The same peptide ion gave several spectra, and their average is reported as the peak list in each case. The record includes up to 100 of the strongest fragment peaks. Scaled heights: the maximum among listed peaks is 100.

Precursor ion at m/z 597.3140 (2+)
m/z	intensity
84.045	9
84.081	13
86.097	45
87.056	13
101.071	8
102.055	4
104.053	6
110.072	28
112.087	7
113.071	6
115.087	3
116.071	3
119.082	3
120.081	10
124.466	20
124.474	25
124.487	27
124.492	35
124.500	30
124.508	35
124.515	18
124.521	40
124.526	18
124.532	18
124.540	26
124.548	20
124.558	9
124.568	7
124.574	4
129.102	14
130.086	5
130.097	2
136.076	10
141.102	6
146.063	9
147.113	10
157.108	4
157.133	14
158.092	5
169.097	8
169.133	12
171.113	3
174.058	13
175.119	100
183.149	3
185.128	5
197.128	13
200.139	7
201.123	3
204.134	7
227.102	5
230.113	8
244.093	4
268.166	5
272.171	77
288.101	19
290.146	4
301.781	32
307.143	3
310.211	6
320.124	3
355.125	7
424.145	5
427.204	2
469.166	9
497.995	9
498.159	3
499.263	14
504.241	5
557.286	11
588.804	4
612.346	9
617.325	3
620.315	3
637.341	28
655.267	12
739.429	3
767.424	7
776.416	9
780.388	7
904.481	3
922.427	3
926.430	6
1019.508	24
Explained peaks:
| m/z | ion |
|---|---|
| 175.12 | y(1) |
| 290.15 | y(2) |
| 427.20 | y(3) |
| 637.34 | y(5) |
| 174.06 | b(1) |
| 288.10 | b(2) |
| 557.29 | b(4) |
| 767.42 | b(6) |
| 904.48 | b(7) |
| 1019.51 | b(8) |
| 157.11 | y(1)-H2O |
| 158.09 | y(1)-NH3 |
| 620.32 | y(5)-NH3 |
| 776.42 | y(6)-NH3 |
| 146.06 | a(1) |
| 739.43 | a(6) |
| 588.80 | precursor-NH3++ |
| 86.10 | imm L/I |
| 87.06 | imm N |
| 104.05 | imm M |
| 110.07 | imm H |
| 112.09 | imm R-NH3 |
Sequence: (+42.01)-MNIRPLHDR
Conf.: firm, 99%
PTMs: acetylation on the N-terminus
Chemical formula: C50H84N18O14S
Protein: Co-chaperonin GroES (groES, P0A6F9)
Species: Escherichia coli
Stretches of unproven order: I3-R4, P5-L6

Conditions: The analysed material came from Escherichia coli. Fragmentation mode: HCD.